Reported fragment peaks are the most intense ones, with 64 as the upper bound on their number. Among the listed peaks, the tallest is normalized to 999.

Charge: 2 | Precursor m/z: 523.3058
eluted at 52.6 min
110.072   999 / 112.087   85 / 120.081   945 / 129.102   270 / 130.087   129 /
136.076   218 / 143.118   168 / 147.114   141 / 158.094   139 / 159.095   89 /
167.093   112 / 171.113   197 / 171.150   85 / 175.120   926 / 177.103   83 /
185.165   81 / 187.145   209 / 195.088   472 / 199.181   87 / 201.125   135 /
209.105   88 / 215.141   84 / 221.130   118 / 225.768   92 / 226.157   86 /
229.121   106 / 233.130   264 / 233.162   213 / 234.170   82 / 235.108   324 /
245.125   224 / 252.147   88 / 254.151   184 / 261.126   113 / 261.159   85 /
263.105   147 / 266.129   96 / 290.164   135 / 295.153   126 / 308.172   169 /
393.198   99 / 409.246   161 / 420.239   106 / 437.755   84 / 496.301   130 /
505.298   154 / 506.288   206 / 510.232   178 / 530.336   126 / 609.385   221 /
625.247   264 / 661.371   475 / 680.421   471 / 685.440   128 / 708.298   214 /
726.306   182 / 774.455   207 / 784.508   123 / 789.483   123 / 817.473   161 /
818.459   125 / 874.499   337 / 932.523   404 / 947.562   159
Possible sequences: {"IGTLMELIR": "99%"}
Modifications: none
Theoretical neutral mass: 1044.6002 Da
Mass error: -3.0 ppm
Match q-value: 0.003
Neutral mass: 1044.597 Da
Residues whose order the peaks leave open: E6-I8
Annotated peaks:
y1+ +R: 175.120
y4+ +ELI: 530.336
y5+ +M: 661.371
y6+ +L: 774.455
y8+ +GT: 932.523
b2+ +IG: 171.113
y1-NH3+: 158.094
b3-H2O+: 254.151
a2+: 143.118
imm. R-NH3: 112.087
Probably co-isolated: HGLSDDTIDFIGHALALHR/4 at m/z 522.77, with b2+ 195.088, b3+ 308.172, y4+ 496.301, b5+ 510.232, y5+ 609.385, y6+ 680.421, b7+ 726.306, y8+ 874.499

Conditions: The digest was prepared with trypsin. Frag. method: HCD.